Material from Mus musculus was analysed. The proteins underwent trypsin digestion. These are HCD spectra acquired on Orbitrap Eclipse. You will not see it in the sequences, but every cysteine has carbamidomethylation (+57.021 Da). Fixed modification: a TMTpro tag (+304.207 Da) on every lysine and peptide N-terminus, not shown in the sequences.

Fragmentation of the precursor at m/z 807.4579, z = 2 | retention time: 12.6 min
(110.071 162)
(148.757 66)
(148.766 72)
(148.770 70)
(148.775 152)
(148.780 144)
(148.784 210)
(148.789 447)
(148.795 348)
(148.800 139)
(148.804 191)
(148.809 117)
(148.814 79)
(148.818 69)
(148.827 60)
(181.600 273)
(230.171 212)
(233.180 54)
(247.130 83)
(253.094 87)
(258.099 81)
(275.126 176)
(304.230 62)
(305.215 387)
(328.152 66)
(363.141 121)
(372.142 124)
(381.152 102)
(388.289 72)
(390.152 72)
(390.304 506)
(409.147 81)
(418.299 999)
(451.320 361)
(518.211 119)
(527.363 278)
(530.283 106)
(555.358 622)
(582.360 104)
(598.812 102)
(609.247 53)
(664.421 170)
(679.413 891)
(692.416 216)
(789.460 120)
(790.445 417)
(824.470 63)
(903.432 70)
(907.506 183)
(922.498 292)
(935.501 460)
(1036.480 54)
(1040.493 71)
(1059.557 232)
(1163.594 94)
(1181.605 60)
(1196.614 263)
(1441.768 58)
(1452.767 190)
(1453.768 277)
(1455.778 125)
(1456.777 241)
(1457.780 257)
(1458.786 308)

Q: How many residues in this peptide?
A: Length: 8 residues.

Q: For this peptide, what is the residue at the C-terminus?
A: Lysine, K.

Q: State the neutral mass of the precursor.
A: 1612.901 Da, i.e. (m/z − 1.00728) × 2.

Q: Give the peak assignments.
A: 418.299 is b1; 679.413 is y3; 555.358 is b2; 390.304 is a1; 935.501 is b5; 790.445 is y4-17; 305.215 is intact tag; 451.320 is y1; 922.498 is y5; 527.363 is a2; 1196.614 is y7; 1059.557 is y6; 692.416 is b3; 907.506 is a5; 275.126 is internal HH; 664.421 is a3; 110.071 is immonium H; 789.460 is y4-18; 518.211 is internal HHDQ; 530.283 is y6^2; 582.360 is y2; 381.152 is internal HDQ; 598.812 is y7^2; 1163.594 is b7; 253.094 is internal HD; 247.130 is internal HH-28; 390.152 is internal HHD

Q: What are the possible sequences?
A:
1) IHHDQPMK | 99%

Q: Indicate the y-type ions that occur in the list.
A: y1, y2, y3, y5, y6 and y7.